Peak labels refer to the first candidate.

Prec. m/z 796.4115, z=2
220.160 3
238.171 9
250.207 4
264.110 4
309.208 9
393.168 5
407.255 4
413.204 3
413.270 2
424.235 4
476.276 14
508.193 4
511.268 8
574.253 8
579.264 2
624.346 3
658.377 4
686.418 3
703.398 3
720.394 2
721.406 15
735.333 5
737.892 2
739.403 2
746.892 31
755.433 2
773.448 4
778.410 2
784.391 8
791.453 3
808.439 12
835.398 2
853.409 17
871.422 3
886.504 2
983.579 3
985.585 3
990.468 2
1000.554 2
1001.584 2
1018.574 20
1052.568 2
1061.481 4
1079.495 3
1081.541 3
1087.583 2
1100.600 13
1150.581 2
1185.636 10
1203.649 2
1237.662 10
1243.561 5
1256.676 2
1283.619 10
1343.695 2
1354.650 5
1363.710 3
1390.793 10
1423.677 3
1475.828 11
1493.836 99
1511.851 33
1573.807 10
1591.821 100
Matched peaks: 220.160 [y2-H2O] | 238.171 [y2] | 309.208 [y3] | 407.255 [b3] | 413.204 [PLSD internal] | 424.235 [y4] | 476.276 [b4-H3PO4] | 511.268 [y5] | 574.253 [b4] | 624.346 [y6] | 686.418 [b6-H3PO4] | 703.398 [y7-H2O] | 721.406 [y7] | 773.448 [b7-H3PO4] | 784.391 [b6] | 808.439 [y8] | 853.409 [b7-H2O] | 871.422 [b7] | 983.579 [b9-H3PO4] | 1018.574 [y10] | 1150.581 [b10-H2O] | 1185.636 [b11-H3PO4] | 1256.676 [b12-H3PO4] | 1283.619 [b11] | 1354.650 [b12] | 1423.677 [b13-H2O] | 1591.821 [precursor]
Candidates, best first:
  MLR(+6.02)S(+79.97)PISPLSDASK(+4.03) (confidence 99%)
Modifications: a heavy SILAC label on R3, phosphorylation on S4 and a SILAC label on K14
Molecular formula: C58[13C]6H109[2H]4N18O24PS
Calculated mass: 1590.8086 Da
Mass error: -0.1 ppm
Share of listed intensity explained: 49%
Cleavages seen: 9 of 13
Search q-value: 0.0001
Protein: AF4/FMR2 family member 3 (AFF3, P51826)
Location: 875-888
Protein's organism: Homo sapiens

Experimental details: Source organism: Homo sapiens. The protease used was trypsin. The mass spectrometer used for acquisition was Q Exactive HF-X. Peaks come from MaxQuant's processed lists, in which most multiply charged fragments are given as 1+.